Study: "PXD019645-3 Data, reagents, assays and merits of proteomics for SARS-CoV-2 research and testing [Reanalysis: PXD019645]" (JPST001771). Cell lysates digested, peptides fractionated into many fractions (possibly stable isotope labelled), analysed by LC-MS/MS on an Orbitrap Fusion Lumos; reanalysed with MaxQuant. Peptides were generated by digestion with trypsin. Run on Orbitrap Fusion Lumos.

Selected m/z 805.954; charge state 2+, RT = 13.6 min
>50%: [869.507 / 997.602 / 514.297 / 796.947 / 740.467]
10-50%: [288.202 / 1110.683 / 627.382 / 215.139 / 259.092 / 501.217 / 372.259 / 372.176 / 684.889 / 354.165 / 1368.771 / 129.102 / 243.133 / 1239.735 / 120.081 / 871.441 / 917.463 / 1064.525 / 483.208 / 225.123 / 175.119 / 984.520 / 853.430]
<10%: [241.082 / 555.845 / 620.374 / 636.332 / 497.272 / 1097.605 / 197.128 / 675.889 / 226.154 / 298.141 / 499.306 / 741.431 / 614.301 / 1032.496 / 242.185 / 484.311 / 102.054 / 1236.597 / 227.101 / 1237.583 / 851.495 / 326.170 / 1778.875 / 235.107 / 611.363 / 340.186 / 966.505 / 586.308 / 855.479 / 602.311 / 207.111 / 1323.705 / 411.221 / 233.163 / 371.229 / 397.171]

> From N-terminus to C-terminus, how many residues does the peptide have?
Number of residues: 13.

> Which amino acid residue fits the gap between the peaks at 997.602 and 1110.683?
The two peaks differ by 113.081; this matches leucine or isoleucine (L/I), residue mass 113.084.

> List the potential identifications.
1. EIEELKELLPEIR - 0.99

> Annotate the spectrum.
{"y1": 175.119, "y2": 288.202, "y4": 514.297, "y5": 627.382, "y6": 740.467, "y7": 869.507, "y8": 997.602, "y8²⁺": 499.306, "y9": 1110.683, "y9²⁺": 555.845, "y10": 1239.735, "y10²⁺": 620.374, "y11": 1368.771, "y11²⁺": 684.889, "y12²⁺": 741.431, "b2": 243.133, "b3": 372.176, "b4": 501.217, "b5": 614.301, "b7": 871.441, "b8": 984.520, "b9": 1097.605, "b11": 1323.705, "y4-NH3": 497.272, "y7-H2O": 851.495, "y10-H2O²⁺": 611.363, "y11-H2O²⁺": 675.889, "b2-H2O": 225.123, "b3-H2O": 354.165, "b4-H2O": 483.208, "b7-H2O": 853.430, "b8-H2O": 966.505, "a1": 102.054, "a2": 215.139, "a5": 586.308, "prec-H2O²⁺": 796.947, "int PE": 227.101, "int EE-H2O": 241.082, "int LK": 242.185, "int EE": 259.092, "int LPE": 340.186, "int ELK": 371.229, "int LKEL": 484.311}

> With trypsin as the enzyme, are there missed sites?
Yes, 1: after K6.

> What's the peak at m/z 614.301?
m/z 614.301 is assigned as b5, that is, the first 5 residues (EIEEL), charge 1+.

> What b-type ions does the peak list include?
b2, b3, b4, b5, b7, b8, b9 and b11.